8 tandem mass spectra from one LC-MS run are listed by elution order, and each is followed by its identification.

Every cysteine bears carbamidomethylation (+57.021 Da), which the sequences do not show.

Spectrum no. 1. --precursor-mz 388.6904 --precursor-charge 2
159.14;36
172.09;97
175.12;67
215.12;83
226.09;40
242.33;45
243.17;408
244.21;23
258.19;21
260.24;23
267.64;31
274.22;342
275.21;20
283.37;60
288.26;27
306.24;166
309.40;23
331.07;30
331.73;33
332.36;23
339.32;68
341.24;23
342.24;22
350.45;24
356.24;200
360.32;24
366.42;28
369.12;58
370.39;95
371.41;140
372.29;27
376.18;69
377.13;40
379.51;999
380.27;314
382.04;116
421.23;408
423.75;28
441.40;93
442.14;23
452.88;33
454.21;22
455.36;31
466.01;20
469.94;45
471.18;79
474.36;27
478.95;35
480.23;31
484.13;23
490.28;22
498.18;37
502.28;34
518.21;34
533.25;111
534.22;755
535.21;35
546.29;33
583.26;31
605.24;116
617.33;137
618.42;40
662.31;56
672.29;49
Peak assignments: {"175.12": "y1 +R", "306.24": "y2 +M", "421.23": "y3 +D", "534.22": "y4 +I", "605.24": "y5 +A", "662.31": "y6 +G", "172.09": "b2 +NG", "243.17": "b3 +A", "356.24": "b4 +I", "471.18": "b5 +D", "226.09": "b3-NH3", "454.21": "b5-NH3", "215.12": "a3", "379.51": "precursor-H2O++", "535.21": "y4 M+1"}
Possible peptides:
1. NGAIDMR	0.99
Calculated mass: 775.3647 Da
Bond coverage: 6 of 6
Order taken from the database: none

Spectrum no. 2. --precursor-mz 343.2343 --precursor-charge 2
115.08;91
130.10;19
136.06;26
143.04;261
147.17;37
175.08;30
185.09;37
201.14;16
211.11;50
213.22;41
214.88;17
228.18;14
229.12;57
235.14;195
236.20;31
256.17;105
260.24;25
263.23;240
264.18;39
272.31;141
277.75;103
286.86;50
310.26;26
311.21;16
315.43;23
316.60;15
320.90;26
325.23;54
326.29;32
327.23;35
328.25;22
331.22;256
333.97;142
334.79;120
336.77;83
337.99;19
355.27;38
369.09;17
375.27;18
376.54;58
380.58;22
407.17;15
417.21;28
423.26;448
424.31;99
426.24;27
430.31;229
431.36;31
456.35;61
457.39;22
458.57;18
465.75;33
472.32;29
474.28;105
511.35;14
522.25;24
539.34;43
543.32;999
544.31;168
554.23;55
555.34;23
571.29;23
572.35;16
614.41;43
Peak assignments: {"147.17": "y1 +K", "260.24": "y2 +L", "331.22": "y3 +A", "430.31": "y4 +V", "543.32": "y5 +L", "272.31": "y5++", "614.41": "y6 +A", "143.04": "b2 +AA", "256.17": "b3 +L", "355.27": "b4 +V", "426.24": "b5 +A", "539.34": "b6 +L", "115.08": "a2", "327.23": "a4", "431.36": "y4 M+1", "544.31": "y5 M+1"}
Possible peptides:
1. AALVALK	0.99
Calculated mass: 684.4534 Da
Bond coverage: 6 of 6
Order taken from the database: none

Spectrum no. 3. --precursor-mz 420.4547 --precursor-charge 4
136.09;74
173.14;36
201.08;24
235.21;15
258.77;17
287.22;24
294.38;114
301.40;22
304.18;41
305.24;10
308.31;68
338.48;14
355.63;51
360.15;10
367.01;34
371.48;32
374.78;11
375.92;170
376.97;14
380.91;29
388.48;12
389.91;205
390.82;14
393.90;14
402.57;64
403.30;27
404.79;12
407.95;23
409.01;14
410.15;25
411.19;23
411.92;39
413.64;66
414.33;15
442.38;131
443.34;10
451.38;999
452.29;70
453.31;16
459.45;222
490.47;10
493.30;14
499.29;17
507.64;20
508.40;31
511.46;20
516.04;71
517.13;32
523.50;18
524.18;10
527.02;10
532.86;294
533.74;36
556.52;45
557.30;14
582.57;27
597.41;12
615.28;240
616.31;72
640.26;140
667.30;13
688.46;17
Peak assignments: {"451.38": "y7++", "532.86": "y8++ +Y", "640.26": "y10++ +DV", "201.08": "b3++ +FRP", "615.28": "b5 +DV", "389.91": "b6++ +Y", "442.38": "y7-H2O++", "459.45": "y11+++ or b11+++", "136.09": "imm(Y)", "616.31": "b5 M+1"}
Possible peptides:
1. FRPDVYPHSEFER	0.99
Calculated mass: 1677.7900 Da
Bond coverage: 3 of 12
Species: Magallana gigas
Order taken from the database: F1-P3, D4-V5, P7-R13

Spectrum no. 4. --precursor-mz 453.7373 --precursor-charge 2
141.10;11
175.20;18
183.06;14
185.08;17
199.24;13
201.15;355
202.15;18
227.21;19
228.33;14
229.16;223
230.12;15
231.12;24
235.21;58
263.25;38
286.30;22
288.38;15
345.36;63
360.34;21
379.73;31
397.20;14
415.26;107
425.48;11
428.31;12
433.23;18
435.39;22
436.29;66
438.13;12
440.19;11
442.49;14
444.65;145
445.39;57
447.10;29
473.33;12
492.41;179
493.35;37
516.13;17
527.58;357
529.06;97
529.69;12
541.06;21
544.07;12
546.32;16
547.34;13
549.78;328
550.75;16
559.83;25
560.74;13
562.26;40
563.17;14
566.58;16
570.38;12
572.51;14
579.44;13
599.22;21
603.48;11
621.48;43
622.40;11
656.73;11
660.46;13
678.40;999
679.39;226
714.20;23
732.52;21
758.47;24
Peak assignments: {"345.36": "y3 +GIR", "492.41": "y4 +F", "621.48": "y5 +E", "678.40": "y6 +G", "229.16": "b2 +DI", "286.30": "b3 +G", "415.26": "b4 +E", "562.26": "b5 +F", "732.52": "b7 +GI", "201.15": "a2", "444.65": "precursor-H2O++", "493.35": "y4 M+1", "563.17": "b5 M+1", "622.40": "y5 M+1", "679.39": "y6 M+1"}
Possible peptides:
1. DIGEFGIR	0.99
Calculated mass: 905.4607 Da
Bond coverage: 5 of 7
Order taken from the database: D1-I2, G6-I7

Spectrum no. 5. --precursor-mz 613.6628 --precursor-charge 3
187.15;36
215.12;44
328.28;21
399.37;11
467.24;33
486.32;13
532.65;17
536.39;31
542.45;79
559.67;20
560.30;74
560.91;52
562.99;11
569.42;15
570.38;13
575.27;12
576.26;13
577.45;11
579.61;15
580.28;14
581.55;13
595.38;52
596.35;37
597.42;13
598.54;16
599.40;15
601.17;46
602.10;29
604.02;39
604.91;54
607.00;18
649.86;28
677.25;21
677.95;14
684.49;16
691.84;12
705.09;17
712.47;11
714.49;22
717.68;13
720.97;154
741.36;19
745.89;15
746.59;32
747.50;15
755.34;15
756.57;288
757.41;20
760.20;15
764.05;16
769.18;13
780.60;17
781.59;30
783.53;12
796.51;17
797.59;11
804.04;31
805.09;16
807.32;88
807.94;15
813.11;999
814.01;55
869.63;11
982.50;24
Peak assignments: {"677.25": "y11++", "720.97": "y12++ +S", "756.57": "y13++ +A", "813.11": "y14++ +L", "215.12": "b2 +TL", "328.28": "b3 +L", "804.04": "y14-H2O++", "187.15": "a2"}
Possible peptides:
1. TLLASNDQQLFNPIHK	0.90
Calculated mass: 1837.9686 Da
Bond coverage: 4 of 15
Order taken from the database: T1-L2, N6-K16

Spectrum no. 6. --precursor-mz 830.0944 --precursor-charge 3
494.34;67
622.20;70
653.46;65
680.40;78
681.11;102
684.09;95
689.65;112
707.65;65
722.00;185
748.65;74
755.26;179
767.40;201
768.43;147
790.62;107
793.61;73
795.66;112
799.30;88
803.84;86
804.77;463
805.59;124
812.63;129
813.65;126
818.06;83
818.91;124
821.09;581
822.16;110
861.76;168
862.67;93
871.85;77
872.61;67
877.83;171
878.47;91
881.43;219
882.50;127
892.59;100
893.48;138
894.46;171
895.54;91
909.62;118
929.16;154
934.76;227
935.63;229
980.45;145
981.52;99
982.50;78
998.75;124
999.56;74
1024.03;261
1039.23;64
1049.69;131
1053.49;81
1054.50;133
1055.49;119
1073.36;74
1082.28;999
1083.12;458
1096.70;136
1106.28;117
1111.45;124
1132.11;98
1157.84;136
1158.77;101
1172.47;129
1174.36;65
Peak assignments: {"767.40": "y6", "881.43": "y7 +N", "980.45": "y8 +V", "1111.45": "y9 +M", "1082.28": "y20++", "653.46": "b6", "689.65": "b14++", "804.77": "b16++ +MV", "861.76": "b17++ +N", "1157.84": "b22++", "680.40": "b14-H2O++", "795.66": "b16-H2O++", "882.50": "y7 M+1", "981.52": "y8 M+1"}
Possible peptides:
1. KVPNDVPAISAATIMVNPCTAYR	0.90
Calculated mass: 2487.2614 Da
Bond coverage: 7 of 22
Order taken from the database: K1-P3, N4-V6, P7-I14, P18-Y22

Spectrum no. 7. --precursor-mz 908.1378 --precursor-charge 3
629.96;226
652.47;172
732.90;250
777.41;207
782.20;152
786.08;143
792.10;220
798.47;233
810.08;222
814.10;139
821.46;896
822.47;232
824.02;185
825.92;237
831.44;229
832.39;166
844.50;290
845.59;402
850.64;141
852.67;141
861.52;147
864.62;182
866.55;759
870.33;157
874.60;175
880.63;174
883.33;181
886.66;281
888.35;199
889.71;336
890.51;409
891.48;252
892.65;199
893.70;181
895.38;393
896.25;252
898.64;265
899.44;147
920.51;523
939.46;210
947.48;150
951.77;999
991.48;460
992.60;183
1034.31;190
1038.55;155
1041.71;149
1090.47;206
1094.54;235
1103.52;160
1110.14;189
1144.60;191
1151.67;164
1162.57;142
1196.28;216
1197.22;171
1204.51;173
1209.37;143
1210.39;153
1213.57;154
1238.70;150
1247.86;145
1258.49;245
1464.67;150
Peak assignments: {"821.46": "y7", "920.51": "y8 +V", "991.48": "y9 +A", "1090.47": "y10 +V", "1258.49": "y12 +PA", "629.96": "y12++", "786.08": "y16++", "1464.67": "b13", "732.90": "b13++", "866.55": "b16++ +PAV", "951.77": "b18++ +AV", "1144.60": "y11-NH3", "822.47": "y7 M+1", "992.60": "y9 M+1"}
Possible peptides:
1. YIYDRCPALAAIGPAVAVPDYASLR	0.90
Calculated mass: 2721.3949 Da
Bond coverage: 6 of 24
Order taken from the database: Y1-L9, A10-G13, P14-A15, P19-R25

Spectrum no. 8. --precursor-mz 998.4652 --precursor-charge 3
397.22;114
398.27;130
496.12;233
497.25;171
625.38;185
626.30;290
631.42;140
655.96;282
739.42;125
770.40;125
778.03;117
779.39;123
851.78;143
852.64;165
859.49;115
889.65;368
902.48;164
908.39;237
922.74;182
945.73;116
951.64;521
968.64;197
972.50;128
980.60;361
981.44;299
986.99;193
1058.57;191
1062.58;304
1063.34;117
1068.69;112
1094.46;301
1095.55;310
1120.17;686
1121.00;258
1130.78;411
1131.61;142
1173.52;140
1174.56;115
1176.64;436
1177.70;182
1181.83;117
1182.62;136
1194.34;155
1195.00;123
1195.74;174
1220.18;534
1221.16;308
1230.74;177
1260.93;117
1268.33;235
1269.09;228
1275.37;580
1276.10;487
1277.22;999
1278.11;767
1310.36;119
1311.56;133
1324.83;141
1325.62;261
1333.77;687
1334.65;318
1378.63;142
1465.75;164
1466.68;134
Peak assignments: {"631.42": "y5", "859.49": "y7 +LD", "1173.52": "y10 +DAQ", "1310.36": "y11 +H", "655.96": "y11++", "778.03": "y13++ +MI", "1062.58": "y18++", "1120.17": "y19++ +D", "1176.64": "y20++ +I", "1220.18": "y21++ +S", "1277.22": "y22++ +N", "1333.77": "y23++ +I", "889.65": "y23+++", "922.74": "y24+++ +V", "951.64": "y25+++ +S", "1195.74": "b11", "625.38": "b6-NH3", "968.64": "y16++ or b17++", "1058.57": "y9 or b10", "1324.83": "b12 or y23-H2O++", "1174.56": "y10 M+1"}
Possible peptides:
1. [+42.0106]-VSVINSIDTSHEDMIHDAQLDYYGTK	0.99
Calculated mass: 2992.3760 Da
Bond coverage: 14 of 25
Order taken from the database: T9-H11, E12-D13, M14-I15, D17-Q19, L20-D21, Y22-K26

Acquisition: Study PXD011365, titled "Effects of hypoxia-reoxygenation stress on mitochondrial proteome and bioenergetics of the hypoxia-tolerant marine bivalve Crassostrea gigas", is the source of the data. The biological material was derived from Magallana gigas. The sample: material: gill mitochondria; extract: phosphoprotein-enriched mitochondrial proteins. The protease used was trypsin. Note that fragmentation was by CID. Fragments were measured at unit resolution, so match them within 0.5 m/z.